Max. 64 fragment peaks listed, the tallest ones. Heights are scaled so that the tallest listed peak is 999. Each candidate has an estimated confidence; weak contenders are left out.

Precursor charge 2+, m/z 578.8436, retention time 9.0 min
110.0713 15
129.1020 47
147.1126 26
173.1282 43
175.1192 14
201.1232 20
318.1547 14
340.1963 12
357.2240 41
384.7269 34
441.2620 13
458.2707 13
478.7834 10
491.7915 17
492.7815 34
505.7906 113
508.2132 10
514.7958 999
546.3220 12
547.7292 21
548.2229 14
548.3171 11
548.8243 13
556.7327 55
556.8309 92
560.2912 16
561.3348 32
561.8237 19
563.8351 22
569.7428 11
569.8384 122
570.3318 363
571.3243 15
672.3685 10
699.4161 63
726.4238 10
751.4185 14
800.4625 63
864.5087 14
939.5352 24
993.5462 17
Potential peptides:
1. SLRTPGRLEK (confidence 99%)
PTMs: none
Theoretical neutral mass: 1155.6724 Da
Matched intensity: 41%
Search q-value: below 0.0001
Protein match: Large ribosomal subunit protein bL33 (rpmG, B2ULP6)
Residues: 31-40
Protein's organism: Akkermansia muciniphila
Residues whose order the peaks leave open: S1-L2, P5-R7, L8-E9
Marked peaks: 147.1126 y1, 699.4161 y6, 800.4625 y7, 478.7834 y8^2, 201.1232 b2, 357.2240 b3, 458.2707 b4, 384.7269 b7^2, 505.7906 b9^2, 129.1020 y1-H2O, 939.5352 y8-NH3, 340.1963 b3-NH3, 751.4185 b7-NH3, 864.5087 b8-NH3, 993.5462 b9-NH3, 173.1282 a2, 569.8384 parent-H2O^2, 570.3318 parent-NH3^2

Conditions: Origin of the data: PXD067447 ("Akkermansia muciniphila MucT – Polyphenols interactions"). This one is from Akkermansia muciniphila ATCC BAA-835. Experimental condition: strain: MucT (ATCC BAA-835); material: cells; medium: basal medium; treatment: vehicle control; time: 12 h. Digestion protease: trypsin. Precursors were fragmented using HCD; instrument: Orbitrap Exploris 480.